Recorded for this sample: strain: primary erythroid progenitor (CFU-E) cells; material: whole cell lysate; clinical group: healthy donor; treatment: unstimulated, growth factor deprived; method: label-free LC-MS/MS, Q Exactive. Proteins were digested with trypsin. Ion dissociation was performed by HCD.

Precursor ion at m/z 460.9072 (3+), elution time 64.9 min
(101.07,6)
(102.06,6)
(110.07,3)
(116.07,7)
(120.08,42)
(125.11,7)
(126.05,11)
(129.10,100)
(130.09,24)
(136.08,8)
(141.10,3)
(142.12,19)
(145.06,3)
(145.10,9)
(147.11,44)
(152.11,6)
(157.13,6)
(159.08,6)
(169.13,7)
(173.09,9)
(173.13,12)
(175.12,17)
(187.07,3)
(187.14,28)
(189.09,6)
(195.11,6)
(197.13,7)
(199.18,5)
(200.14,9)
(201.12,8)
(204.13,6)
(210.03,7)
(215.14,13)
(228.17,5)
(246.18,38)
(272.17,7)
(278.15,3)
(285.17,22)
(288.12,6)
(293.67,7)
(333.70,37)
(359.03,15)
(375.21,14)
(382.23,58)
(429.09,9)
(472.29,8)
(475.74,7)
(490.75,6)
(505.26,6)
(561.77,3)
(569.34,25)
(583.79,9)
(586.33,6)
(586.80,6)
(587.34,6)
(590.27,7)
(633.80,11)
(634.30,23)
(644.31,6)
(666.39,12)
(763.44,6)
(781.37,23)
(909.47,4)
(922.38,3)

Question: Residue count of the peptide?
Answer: 13 amino acid residues.

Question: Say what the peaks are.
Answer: 147.11 is y1 +K | 246.18 is y2 +V | 505.26 is y5 +SGD | 634.30 is y6 +E | 781.37 is y7 +F | 909.47 is y8 +K | 490.75 is y9^2 +A | 583.79 is y11^2 +AD | 215.14 is b2 +LT | 129.10 is y1-H2O | 130.09 is y1-NH3 | 228.17 is y2-H2O | 197.13 is b2-H2O | 187.14 is a2 | 288.12 is int TAD | 102.06 is imm E | 120.08 is imm F

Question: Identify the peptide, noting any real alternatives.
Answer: LTADAKFESGDVK - confident

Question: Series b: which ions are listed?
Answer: b2.

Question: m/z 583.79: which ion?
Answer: m/z 583.79 is assigned as y11^2, that is, the last 11 residues (ADAKFESGDVK), charge 2+.